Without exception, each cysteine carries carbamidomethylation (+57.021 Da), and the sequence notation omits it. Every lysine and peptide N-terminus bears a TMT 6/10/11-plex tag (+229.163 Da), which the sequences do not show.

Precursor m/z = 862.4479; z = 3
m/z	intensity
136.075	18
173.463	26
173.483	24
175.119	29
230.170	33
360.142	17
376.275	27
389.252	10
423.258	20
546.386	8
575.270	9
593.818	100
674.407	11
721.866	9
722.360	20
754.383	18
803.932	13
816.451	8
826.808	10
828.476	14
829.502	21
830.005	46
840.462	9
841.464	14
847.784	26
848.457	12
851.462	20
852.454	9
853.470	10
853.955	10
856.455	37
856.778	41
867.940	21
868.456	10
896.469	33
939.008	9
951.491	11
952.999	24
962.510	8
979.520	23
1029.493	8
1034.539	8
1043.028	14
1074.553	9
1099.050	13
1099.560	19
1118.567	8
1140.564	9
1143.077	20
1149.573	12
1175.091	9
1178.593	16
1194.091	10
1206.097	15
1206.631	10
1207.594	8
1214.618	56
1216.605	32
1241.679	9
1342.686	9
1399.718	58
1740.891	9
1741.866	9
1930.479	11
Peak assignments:
  175.119 y1+ +R
  389.252 y3+ +TL
  851.462 y7+
  979.520 y8+ +Q
  1342.686 y11+ +TYV
  1399.718 y12+ +G
  1043.028 y18++
  1099.560 y19++ +L
  1143.077 y20++ +S
  423.258 b6++
  593.818 b9++ +PED
  754.383 b12++ +GTY
  803.932 b13++ +V
  867.940 b14++ +Q
  896.469 b15++ +G
  952.999 b16++ +L
  1034.539 b17++ +Y
  1099.050 b18++ +E
  1149.573 b19++ +T
  1206.097 b20++ +L
  962.510 y8-NH3+
  828.476 b6-NH3+
  1140.564 b19-H2O++
  856.455 p-H2O+++
  856.778 p-NH3+++
  136.075 imm. Y
  230.170 tag ion
Proposed sequence: ASLTSRPEDGTYVQGLYETLR
Conf.: fairly confident
Molecular formula: C110[13C]4H182N29[15N]O38
Theoretical neutral mass: 2584.3336 Da
Mass error: -4.5 ppm
Share of listed intensity explained: 53%
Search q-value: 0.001
Protein match: SH3 domain-containing protein (CHLRE_08g384864v5, A0A2K3DIC3)
Residues: 170-190
Observed mass: 2584.322 Da
Order taken from the database: T4-R6, P7-D9, T11-Y12

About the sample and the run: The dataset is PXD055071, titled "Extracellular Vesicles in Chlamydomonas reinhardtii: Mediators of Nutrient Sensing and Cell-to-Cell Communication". Taxonomy: Chlamydomonas reinhardtii. Sample conditions: material: extracellular vesicles from culture medium. Protease: trypsin. Setup: Orbitrap Fusion, HCD.